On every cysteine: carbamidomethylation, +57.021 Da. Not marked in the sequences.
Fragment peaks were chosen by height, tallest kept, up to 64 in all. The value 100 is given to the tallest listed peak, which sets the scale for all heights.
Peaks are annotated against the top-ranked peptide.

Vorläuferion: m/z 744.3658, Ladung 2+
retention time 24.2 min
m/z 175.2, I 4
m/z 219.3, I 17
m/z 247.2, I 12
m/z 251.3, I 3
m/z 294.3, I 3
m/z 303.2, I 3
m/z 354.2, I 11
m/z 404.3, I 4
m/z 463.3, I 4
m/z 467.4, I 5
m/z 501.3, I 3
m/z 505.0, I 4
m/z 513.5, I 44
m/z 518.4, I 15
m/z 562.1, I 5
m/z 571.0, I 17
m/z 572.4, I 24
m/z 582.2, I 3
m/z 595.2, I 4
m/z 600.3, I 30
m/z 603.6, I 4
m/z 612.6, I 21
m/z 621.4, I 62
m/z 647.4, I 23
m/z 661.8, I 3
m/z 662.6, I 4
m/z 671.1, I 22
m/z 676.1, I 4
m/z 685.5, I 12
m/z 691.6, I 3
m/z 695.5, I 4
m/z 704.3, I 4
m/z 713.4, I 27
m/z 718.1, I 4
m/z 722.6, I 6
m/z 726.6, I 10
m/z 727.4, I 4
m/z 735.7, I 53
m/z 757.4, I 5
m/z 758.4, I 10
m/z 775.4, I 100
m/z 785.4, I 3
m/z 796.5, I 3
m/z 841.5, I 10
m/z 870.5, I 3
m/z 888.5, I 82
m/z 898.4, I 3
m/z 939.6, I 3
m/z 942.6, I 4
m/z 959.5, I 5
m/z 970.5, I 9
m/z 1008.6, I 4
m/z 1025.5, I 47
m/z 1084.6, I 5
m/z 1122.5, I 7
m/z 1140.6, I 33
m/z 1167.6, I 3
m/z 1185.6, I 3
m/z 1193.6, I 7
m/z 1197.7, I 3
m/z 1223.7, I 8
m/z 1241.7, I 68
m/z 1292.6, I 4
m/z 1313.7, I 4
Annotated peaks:
  175.2 y1 +R
  303.2 y2 +Q
  404.3 y3 +T
  518.4 y4 +N
  647.4 y5 +E
  775.4 y6 +Q
  888.5 y7 +I
  1025.5 y8 +H
  513.5 y8^2
  1140.6 y9 +D
  571.0 y9^2
  1241.7 y10 +T
  621.4 y10^2
  671.1 y11^2 +V
  247.2 b2 +FV
  463.3 b4 +TD
  600.3 b5 +H
  713.4 b6 +I
  841.5 b7 +Q
  970.5 b8 +E
  1084.6 b9 +N
  1185.6 b10 +T
  1313.7 b11 +Q
  501.3 y4-NH3
  757.4 y6-H2O
  758.4 y6-NH3
  870.5 y7-H2O
  1008.6 y8-NH3
  1122.5 y9-H2O
  1223.7 y10-H2O
  612.6 y10-H2O^2
  582.2 b5-H2O
  695.5 b6-H2O
  1167.6 b10-H2O
  219.3 a2
  572.4 a5
  685.5 a6
  942.6 a8
  735.7 prec-H2O^2
Interpretation: FVTDHIQENTQR
Match confidence: very strong, 99%
Close rivals: none
PTMs: none | Elemental formula: C63H98N20O22 | Calculated mass: 1486.7165 Da | Share of listed intensity explained: 88% | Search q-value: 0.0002 | Precursor neutral mass: 1486.717 Da | Order taken from the database: none

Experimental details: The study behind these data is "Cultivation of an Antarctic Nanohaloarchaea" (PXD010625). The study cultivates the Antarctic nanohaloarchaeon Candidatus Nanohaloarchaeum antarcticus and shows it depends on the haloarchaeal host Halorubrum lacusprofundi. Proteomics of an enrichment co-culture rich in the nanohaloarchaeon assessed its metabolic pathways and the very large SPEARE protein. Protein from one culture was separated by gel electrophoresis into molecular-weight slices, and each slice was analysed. Conditions of this sample: run type: fraction series; organism: Candidatus Nanohaloarchaeum antarcticus with Halorubrum lacusprofundi (enrichment co-culture); material: cells (whole cell protein extract); extract: SDS-PAGE gel slice, in-gel trypsin digest; fraction: gel slice below 52 kDa. Digest: trypsin. MS/MS acquired on Orbitrap Fusion Lumos. Expect fragment mass errors of up to 0.5 m/z.